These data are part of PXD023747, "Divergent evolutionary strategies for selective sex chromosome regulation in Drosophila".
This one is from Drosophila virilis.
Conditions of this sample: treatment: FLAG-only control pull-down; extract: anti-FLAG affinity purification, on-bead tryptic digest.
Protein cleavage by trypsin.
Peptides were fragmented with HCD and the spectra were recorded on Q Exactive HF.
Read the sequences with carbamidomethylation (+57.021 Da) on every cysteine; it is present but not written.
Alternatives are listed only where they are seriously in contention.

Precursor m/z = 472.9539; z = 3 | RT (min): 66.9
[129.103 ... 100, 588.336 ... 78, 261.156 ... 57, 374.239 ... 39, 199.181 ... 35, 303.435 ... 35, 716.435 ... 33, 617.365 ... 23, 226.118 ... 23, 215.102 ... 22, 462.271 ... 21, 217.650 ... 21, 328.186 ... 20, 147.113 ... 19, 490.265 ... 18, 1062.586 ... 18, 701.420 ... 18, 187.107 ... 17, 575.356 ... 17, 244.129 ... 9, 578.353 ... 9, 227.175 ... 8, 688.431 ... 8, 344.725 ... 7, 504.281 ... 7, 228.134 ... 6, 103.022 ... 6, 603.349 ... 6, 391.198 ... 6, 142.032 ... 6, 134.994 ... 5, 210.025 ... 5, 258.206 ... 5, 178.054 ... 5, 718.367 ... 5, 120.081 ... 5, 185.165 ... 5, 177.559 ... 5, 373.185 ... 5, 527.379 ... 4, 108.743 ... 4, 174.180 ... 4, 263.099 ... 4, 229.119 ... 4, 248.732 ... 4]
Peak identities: 147.11 = y1 | 261.16 = y2 | 374.24 = y3 | 588.34 = y5 | 701.42 = y6 | 1062.59 = y9 | 227.18 = b2 | 617.37 = b5 | 716.44 = b6 | 129.10 = y1-H2O | 244.13 = y2-NH3 | 199.18 = a2 | 187.11 = internal DV-CO | 215.10 = internal DV | 228.13 = internal LN | 229.12 = internal LD | 328.19 = internal DVL | 391.20 = internal KFD | 490.27 = internal KFDV | 504.28 = internal IKFD | 120.08 = imm F
Rank 1: IIKFDVLDVLNK - confident
Mods: none | Molecular formula: C67H113N15O18 | Explained intensity: 71% | Backbone bonds with an ion: 8 of 11 | Precursor neutral mass: 1415.840 Da